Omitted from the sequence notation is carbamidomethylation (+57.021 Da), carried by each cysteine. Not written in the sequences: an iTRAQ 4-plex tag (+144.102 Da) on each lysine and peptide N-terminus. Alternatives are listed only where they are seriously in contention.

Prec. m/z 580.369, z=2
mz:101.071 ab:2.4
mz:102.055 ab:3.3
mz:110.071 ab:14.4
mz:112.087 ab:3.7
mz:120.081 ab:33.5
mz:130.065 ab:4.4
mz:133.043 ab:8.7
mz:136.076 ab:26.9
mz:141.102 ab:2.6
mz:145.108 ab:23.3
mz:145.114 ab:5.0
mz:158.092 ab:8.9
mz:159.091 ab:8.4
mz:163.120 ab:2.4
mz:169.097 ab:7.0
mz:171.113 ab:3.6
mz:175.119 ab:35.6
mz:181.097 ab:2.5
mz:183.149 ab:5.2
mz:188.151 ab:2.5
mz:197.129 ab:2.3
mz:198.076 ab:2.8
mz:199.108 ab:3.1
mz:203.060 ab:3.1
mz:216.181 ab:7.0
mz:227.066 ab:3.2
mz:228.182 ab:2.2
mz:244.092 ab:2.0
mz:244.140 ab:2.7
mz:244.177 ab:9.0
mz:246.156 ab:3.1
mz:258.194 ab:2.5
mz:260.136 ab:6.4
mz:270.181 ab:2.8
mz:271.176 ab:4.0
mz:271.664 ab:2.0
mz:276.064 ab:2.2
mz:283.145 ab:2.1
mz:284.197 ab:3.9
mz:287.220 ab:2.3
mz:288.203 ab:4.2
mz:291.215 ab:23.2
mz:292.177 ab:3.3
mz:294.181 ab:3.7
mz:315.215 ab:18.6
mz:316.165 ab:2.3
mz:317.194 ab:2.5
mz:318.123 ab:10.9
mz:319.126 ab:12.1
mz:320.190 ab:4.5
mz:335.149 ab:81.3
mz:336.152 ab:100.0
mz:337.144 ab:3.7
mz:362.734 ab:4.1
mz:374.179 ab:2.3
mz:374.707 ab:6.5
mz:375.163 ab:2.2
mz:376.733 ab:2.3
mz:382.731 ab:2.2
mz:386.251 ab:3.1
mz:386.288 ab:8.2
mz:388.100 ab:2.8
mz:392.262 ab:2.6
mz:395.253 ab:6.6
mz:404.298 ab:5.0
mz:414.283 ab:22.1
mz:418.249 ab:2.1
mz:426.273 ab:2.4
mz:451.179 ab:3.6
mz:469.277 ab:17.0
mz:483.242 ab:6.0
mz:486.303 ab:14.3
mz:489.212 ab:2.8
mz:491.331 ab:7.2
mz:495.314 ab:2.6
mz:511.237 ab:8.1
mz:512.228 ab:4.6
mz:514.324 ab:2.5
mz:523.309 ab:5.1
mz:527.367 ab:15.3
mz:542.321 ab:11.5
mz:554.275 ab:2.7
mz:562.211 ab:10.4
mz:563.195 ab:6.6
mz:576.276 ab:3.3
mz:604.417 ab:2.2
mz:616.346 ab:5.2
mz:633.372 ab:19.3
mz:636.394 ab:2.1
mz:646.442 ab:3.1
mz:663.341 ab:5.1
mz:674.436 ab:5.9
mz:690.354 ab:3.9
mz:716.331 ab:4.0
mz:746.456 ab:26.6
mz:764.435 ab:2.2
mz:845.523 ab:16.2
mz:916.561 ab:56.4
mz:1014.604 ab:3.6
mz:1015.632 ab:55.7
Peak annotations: y(1) +R at 175.119, y(2) +L at 288.203, y(4) +PT at 486.303, y(5) +F at 633.372, y(6) +L at 746.456, y(7) +V at 845.523, y(8) +A at 916.561, b(1) +V at 244.177, b(2) +A at 315.215, b(3) +V at 414.283, b(4) +L at 527.367, b(5) +F at 674.436, y(1)-NH3 at 158.092, y(2)-NH3 at 271.176, y(4)-NH3 at 469.277, y(5)-NH3 at 616.346, a(1) at 216.181, a(2) at 287.220, a(3) at 386.288, a(5) at 646.442, internal AVL at 284.197, imm(R-NH3) at 112.087, imm(F) at 120.081, whole tag at 145.108
Candidates:
1. VAVLFPTLR (prob. 99%)
Modifications: only the fixed ones; Formula: C53[13C]3H94N13[15N]O12; Calculated monoisotopic mass: 1158.7247 Da; Intensity explained: 38%; Bond coverage: 7 of 8; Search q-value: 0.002; Protein: Sequestosome-1 (Sqstm1, Q64337); Residues whose order the peaks leave open: P6-T7

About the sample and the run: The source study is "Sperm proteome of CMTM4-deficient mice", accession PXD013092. The sample was sourced from Mus musculus. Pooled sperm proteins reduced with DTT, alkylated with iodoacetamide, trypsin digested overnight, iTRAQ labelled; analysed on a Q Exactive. The proteins had been digested by trypsin. These spectra were measured on Q Exactive.